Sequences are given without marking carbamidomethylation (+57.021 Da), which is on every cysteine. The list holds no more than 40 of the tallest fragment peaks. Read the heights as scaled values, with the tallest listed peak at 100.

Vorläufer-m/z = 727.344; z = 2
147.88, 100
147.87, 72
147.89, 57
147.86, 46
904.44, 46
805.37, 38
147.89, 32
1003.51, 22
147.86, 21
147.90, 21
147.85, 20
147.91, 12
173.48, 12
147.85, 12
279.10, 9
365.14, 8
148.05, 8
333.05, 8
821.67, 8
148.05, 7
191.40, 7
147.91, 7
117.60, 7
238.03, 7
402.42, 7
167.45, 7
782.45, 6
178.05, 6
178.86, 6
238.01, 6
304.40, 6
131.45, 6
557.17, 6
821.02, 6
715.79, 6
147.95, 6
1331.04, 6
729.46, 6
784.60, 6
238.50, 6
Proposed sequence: YDTAVVSEDDLAR, 90%
Modified residues: none
Theoretical neutral mass: 1452.6733 Da
Bonds covered: 4 of 12
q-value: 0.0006
From protein: Uncharacterized protein (DVU_3333, Q725U2)
Protein's organism: Nitratidesulfovibrio vulgaris
Matched peaks: 805.37: y7, 904.44: y8 +V, 1003.51: y9 +V, 279.10: b2 +YD

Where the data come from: The material is from Nitratidesulfovibrio vulgaris str. Hildenborough. Sample details: strain: Hildenborough DSM 644; material: whole cell pellet; treatment: no sulfamethoxazole; dose: 0 µM; medium: hydrogen, acetate, sulfate; time: day 31, late stationary phase; extract: tryptic digest of crude extract. The proteins were cleaved with trypsin. Instrument and fragmentation method: Orbitrap Fusion, HCD.